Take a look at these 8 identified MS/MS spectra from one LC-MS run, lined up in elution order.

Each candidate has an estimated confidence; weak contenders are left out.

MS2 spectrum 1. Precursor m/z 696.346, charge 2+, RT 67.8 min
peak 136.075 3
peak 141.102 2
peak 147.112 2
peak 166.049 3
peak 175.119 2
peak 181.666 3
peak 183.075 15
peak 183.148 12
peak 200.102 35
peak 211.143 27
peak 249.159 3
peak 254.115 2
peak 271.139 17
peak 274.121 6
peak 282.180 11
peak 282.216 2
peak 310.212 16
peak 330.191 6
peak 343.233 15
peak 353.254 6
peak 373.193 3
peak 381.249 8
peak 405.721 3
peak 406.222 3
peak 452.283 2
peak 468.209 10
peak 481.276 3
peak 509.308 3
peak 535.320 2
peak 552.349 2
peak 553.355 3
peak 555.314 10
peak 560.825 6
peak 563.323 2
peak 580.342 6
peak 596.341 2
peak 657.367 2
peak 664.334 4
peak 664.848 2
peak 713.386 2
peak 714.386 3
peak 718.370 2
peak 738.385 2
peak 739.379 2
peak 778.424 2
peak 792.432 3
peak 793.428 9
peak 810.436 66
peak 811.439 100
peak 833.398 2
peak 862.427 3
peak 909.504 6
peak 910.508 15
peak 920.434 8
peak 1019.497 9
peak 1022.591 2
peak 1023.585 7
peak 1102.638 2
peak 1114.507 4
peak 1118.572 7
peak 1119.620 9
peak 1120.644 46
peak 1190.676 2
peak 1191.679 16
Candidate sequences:
1. LC[+57.0215]VVSDVDTVER [fairly confident, 90%]
Calculated mass: 1390.6762 Da | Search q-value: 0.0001 | Organism: Mycobacterium tuberculosis | Order not shown by the fragments: L1-C2, V7-E11
Fragment annotation: y1+ 175.119 | b2+ 274.121 | b3+ 373.193 | y6+ 718.370 | y7+ 833.398 | y8+ 920.434 | y9+ 1019.497 | y10+ 1118.572
Apparently also in the isolation window: AQAPLVPGTPDPVK (2+), giving y1+ 147.112 | b2+ 200.102 | b3+ 271.139 | y3+ 343.233 | b5+ 481.276 | y5+ 555.314 | b6+ 580.342 | y7+ 713.386 | y8+ 810.436 | y9+ 909.504 | y10+ 1022.591 | y12+ 1190.676

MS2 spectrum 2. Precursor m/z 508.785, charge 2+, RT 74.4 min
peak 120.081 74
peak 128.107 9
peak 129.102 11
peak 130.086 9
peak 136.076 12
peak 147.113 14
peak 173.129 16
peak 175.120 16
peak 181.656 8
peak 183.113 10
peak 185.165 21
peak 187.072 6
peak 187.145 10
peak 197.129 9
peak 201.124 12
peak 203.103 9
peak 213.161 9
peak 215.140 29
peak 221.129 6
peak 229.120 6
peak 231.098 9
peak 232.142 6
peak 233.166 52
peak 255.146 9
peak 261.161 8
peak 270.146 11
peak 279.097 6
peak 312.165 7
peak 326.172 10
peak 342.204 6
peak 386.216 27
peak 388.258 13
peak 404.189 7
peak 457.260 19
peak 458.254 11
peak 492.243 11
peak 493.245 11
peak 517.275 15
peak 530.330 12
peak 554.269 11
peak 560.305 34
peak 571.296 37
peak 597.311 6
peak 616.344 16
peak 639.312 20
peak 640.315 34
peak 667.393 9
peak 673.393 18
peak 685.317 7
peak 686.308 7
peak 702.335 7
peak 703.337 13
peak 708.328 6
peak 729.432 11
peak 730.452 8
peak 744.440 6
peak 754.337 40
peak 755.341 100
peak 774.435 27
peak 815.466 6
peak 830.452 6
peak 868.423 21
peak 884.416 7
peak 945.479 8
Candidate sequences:
1. EITLGDLGAK [confident, 99%]
Calculated mass: 1015.5550 Da | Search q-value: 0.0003 | Organism: Mycobacterium tuberculosis | Order not shown by the fragments: E1-I2, G5-D6, L7-A9
Fragment annotation: y1-H2O+ 129.102 | y1-NH3+ 130.086 | y1+ 147.113 | y2-NH3+ 201.124 | a2+ 215.140 | b3-H2O+ 326.172 | y4+ 388.258 | b4+ 457.260 | y6+ 560.305 | y7+ 673.393 | y8+ 774.435
Apparently also in the isolation window: IVESYDLMNAGGPR (3+), giving y1+ 175.120 | b2+ 213.161 | b3+ 342.204 | y4+ 386.216 | y6+ 571.296 | y7+ 702.335

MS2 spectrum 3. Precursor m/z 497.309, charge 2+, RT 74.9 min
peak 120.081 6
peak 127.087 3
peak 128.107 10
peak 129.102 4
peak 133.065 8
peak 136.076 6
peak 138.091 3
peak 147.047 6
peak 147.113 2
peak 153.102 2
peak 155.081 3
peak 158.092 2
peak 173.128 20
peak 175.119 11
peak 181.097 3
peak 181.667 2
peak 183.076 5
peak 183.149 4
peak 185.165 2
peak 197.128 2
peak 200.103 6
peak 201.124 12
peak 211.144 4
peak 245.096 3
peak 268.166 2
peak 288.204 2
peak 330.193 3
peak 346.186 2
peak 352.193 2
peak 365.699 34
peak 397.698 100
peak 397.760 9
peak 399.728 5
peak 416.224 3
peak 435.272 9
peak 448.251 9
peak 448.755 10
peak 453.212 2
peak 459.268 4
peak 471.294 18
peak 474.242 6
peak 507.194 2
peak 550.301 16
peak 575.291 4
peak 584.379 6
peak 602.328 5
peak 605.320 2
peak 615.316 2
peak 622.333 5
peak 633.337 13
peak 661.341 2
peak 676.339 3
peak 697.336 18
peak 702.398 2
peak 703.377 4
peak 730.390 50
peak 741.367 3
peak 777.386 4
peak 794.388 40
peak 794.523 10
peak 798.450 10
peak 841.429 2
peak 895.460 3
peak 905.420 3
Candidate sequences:
1. AQPLLPGIGK [fairly confident, 90%]
Calculated mass: 992.6019 Da | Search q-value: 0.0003 | Organism: Mycobacterium tuberculosis | Order not shown by the fragments: A1-Q2, P3-L4, P6-G9
Fragment annotation: y1-H2O+ 129.102 | y1+ 147.113 | b2-NH3+ 183.076 | b2+ 200.103 | y8++ 397.760 | y5+ 471.294 | y6+ 584.379
Apparently also in the isolation window: VTPM[+15.9949]DFLR (2+), giving y1+ 175.119 | b2+ 201.124 | y2+ 288.204 | y3+ 435.272 | y4+ 550.301 | y5+ 697.336 | y6+ 794.388

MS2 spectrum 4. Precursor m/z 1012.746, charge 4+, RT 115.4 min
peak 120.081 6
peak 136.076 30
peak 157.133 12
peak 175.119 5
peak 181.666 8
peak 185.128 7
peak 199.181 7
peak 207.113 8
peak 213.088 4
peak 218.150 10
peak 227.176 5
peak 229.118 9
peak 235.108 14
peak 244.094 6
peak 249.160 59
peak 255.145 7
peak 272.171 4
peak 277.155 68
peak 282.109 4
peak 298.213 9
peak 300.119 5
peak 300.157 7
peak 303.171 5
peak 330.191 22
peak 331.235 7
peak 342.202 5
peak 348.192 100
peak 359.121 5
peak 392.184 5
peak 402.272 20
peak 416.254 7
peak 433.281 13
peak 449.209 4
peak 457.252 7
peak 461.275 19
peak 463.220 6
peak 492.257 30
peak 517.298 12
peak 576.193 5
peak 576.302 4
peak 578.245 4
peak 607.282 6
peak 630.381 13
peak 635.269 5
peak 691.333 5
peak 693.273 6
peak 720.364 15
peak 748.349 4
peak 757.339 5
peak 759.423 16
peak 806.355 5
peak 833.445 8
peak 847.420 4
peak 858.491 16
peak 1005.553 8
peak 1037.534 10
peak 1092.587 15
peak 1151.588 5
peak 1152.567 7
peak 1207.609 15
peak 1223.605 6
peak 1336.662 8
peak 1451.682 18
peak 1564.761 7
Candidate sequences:
1. YLDAGDLVPSDLTNELVDDRLNNPDAANGFILDGYPR [fairly confident, 90%]
Calculated mass: 4046.9498 Da | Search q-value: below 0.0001 | Organism: Mycobacterium tuberculosis | Order not shown by the fragments: Y1-L2, G5-D6, P9-A27, G29-F30, G34-Y35
Fragment annotation: imm(F) 120.081 | imm(Y) 136.076 | y1+ 175.119 | DAG internal 244.094 | a2+ 249.160 | y2-NH3+ 255.145 | y2+ 272.171 | b2+ 277.155 | PSD-H2O internal 282.109 | PSD internal 300.119 | LDA internal 300.157 | ELV internal 342.202 | DAGD internal 359.121 | b3+ 392.184 | b4+ 463.220 | y4+ 492.257 | y10++ 576.302 | y5+ 607.282 | b6+ 635.269 | y6+ 720.364 | b7+ 748.349 | y7+ 833.445 | b8+ 847.420 | y9+ 1037.534 | y10+ 1151.588
Apparently also in the isolation window: IYALLDEDSFVELDALAK (2+), giving y2+ 218.150 | y3+ 331.235 | b3+ 348.192 | y4+ 402.272 | b4+ 461.275 | y5+ 517.298 | y6+ 630.381 | y7+ 759.423 | y8+ 858.491 | y12+ 1336.662 | y13+ 1451.682

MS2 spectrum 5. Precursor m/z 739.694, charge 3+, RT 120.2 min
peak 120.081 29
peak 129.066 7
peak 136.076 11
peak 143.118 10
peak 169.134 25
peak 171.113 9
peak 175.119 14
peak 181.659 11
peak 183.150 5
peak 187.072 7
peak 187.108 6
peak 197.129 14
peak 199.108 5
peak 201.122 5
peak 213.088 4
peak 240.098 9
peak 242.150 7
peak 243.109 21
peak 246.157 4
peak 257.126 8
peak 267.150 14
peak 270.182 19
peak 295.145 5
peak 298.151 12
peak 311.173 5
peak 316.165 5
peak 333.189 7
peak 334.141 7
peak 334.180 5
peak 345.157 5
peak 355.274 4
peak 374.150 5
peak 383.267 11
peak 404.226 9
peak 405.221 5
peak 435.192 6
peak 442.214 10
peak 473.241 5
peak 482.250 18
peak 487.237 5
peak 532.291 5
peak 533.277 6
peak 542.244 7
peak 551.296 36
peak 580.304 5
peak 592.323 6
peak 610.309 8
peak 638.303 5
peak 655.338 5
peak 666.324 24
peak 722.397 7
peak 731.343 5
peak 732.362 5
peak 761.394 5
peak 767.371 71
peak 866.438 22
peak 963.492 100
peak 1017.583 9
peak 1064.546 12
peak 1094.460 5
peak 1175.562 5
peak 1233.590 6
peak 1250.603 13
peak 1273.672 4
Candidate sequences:
1. AGNMLSVFFGETPVTDFASAR [confident, 99%]
Calculated mass: 2216.0572 Da | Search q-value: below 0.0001 | Organism: Mycobacterium tuberculosis | Order not shown by the fragments: A1-G2, S6-F9, G10-E11
Fragment annotation: imm(F) 120.081 | b2+ 129.066 | PV-CO internal 169.134 | TP-CO internal 171.113 | y1+ 175.119 | GE internal 187.072 | SV internal 187.108 | PV internal 197.129 | TP internal 199.108 | LS internal 201.122 | b3+ 243.109 | y2+ 246.157 | FF-CO internal 267.150 | FF internal 295.145 | y3-NH3+ 316.165 | y3+ 333.189 | FGE internal 334.141 | SVF internal 334.180 | b4+ 374.150 | y4+ 404.226 | FGET internal 435.192 | y9-H2O++ 473.241 | y9++ 482.250 | b5+ 487.237 | y5+ 551.296 | y6+ 666.324 | y7+ 767.371 | y8+ 866.438 | y9+ 963.492 | y10+ 1064.546 | y11-H2O+ 1175.562 | y12+ 1250.603

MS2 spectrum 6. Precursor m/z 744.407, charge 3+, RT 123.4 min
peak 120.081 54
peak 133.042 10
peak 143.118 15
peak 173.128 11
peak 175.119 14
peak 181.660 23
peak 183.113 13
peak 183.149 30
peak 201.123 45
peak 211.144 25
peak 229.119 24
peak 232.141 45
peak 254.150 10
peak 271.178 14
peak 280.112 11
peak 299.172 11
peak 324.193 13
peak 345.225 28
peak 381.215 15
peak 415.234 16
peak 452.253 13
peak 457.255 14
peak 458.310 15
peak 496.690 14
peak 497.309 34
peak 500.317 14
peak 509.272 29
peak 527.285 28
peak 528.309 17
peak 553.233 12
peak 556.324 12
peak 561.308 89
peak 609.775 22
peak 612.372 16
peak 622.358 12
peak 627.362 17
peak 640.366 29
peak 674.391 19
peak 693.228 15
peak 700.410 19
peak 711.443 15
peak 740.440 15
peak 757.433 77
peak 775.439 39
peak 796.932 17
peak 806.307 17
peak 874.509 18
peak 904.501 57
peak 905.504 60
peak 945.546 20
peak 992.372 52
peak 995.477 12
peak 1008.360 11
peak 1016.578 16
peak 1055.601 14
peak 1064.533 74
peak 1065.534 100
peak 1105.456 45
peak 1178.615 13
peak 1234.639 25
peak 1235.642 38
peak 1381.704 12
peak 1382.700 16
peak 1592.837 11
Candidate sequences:
1. EVLGAGIPLFGIC[+57.0215]FGNQILGR [confident, 99%]
Calculated mass: 2230.1932 Da | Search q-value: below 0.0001 | Organism: Mycobacterium tuberculosis | Order not shown by the fragments: E1-V2, L3-G6, P8-L9, G11-I12, N16-Q17
Fragment annotation: imm(F) 120.081 | imm(C(cam)) 133.042 | y1+ 175.119 | a2+ 201.123 | b2+ 229.119 | y2+ 232.141 | LGAG internal 299.172 | b3-H2O+ 324.193 | y3+ 345.225 | b4-H2O+ 381.215 | PLFG internal 415.234 | b5-H2O+ 452.253 | y4+ 458.310 | b6-H2O+ 509.272 | b6+ 527.285 | a7+ 612.372 | b7-H2O+ 622.358 | b7+ 640.366 | y6+ 700.410 | y7+ 757.433 | y8+ 904.501 | y8+ isotope 905.504 | y9+ 1064.533 | y11+ 1234.639 | y12+ 1381.704 | y12+ isotope 1382.700
Apparently also in the isolation window: M[+15.9949]SDPDMIEGIIAAVTIPVM[+15.9949]AK (3+), giving y5+ 561.308 | y6+ 674.391 | b6+ 693.228 | y7+ 775.439 | b7+ 806.307 | y8+ 874.509 | y9+ 945.546 | b9+ 992.372 | y10+ 1016.578 | b10+ 1105.456

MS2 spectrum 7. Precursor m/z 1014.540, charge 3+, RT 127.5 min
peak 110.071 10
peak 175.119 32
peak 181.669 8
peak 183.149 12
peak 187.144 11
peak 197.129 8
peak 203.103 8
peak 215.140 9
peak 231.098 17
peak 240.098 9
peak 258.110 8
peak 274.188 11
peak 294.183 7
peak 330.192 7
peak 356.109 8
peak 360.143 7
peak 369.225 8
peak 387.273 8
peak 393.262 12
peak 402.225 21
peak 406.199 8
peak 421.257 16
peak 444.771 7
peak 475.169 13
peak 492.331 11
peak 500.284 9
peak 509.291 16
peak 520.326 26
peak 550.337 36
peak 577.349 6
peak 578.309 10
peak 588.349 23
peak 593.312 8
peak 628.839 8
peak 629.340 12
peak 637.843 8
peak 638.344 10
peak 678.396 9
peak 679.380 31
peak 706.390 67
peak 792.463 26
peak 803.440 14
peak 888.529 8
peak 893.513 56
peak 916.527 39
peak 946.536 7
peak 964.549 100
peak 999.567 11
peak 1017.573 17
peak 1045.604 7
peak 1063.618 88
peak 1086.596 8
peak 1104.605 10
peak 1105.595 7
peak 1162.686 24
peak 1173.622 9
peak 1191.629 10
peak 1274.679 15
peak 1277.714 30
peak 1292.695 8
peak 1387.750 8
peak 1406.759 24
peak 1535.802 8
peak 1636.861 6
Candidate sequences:
1. LGLHVGEPITSSTLTEEDVVATIEYLVR [confident, 99%]
Calculated mass: 3040.5968 Da | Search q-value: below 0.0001 | Organism: Mycobacterium tuberculosis | Order not shown by the fragments: L1-H4
Fragment annotation: imm(H) 110.071 | y1+ 175.119 | IT-CO internal 187.144 | IT-H2O internal 197.129 | TE-CO internal 203.103 | IT internal 215.140 | TE internal 231.098 | y2+ 274.188 | TEE internal 360.143 | y3+ 387.273 | a4+ 393.262 | b8++ 402.225 | IEY internal 406.199 | b4+ 421.257 | TEED internal 475.169 | a5+ 492.331 | b10-H2O++ 500.284 | b10++ 509.291 | b5+ 520.326 | y4+ 550.337 | b6+ 577.349 | b13-H2O++ 637.843 | b13-H2O++ isotope 638.344 | a7+ 678.396 | y5+ 679.380 | b7+ 706.390 | y6+ 792.463 | b8+ 803.440 | a9+ 888.529 | y7+ 893.513 | b9+ 916.527 | y8-H2O+ 946.536 | y8+ 964.549 | b10-H2O+ 999.567 | b10+ 1017.573 | y9-H2O+ 1045.604 | y9+ 1063.618 | b11-H2O+ 1086.596 | b11+ 1104.605 | y10+ 1162.686 | b12-H2O+ 1173.622 | b12+ 1191.629 | b13-H2O+ 1274.679 | y11+ 1277.714 | b13+ 1292.695 | b14-H2O+ 1387.750 | y12+ 1406.759 | y13+ 1535.802 | y14+ 1636.861

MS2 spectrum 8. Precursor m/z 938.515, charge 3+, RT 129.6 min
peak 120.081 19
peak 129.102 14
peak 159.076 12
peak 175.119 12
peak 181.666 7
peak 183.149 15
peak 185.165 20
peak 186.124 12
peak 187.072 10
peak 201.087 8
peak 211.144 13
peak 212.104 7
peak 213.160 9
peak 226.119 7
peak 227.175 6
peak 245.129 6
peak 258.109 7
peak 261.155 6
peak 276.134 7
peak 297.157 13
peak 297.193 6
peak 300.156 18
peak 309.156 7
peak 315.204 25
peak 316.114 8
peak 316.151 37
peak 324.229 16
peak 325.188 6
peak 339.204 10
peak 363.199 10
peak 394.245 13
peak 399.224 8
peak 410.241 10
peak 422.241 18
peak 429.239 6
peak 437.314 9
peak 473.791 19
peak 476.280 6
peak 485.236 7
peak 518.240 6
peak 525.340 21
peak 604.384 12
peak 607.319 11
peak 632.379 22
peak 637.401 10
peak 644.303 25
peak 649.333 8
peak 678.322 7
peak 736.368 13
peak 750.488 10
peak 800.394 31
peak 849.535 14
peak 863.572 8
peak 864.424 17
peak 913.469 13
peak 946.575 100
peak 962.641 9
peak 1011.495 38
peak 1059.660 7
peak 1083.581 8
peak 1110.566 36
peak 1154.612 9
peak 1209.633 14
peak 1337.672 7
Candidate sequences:
1. SDILPISFGFPFGFSAAIPPNLPLPAK [fairly confident, 90%]
Calculated mass: 2812.5204 Da | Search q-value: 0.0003 | Organism: Mycobacterium tuberculosis | Order not shown by the fragments: S1-I3, P5-A17, P19-L22, P23-L24, P25-K27
Fragment annotation: imm(F) 120.081 | y1-H2O+ 129.102 | y3-H2O+ 297.193 | PPN internal 309.156 | y3+ 315.204 | b3+ 316.151 | ILP internal 324.229 | PNL internal 325.188 | IPPN internal 422.241 | b4+ 429.239 | ILPI internal 437.314 | y9++ 473.791 | y5+ 525.340 | PPNLPL internal 632.379 | PISFGF internal 649.333 | y9+ 946.575 | y10+ 1059.660
Apparently also in the isolation window: DALVSTFQDLYGPAQVVFQEMITSR (3+), giving y1+ 175.119 | b2+ 187.072 | b3+ 300.156 | y3+ 363.199 | b4+ 399.224 | y6+ 736.368 | y7+ 864.424 | y8+ 1011.495 | y9+ 1110.566 | y10+ 1209.633

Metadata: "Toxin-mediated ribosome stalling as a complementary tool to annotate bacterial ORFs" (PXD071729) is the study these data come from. The sample was sourced from Mycobacterium tuberculosis H37Rv. The digest was prepared with trypsin. Data were collected on Orbitrap Eclipse.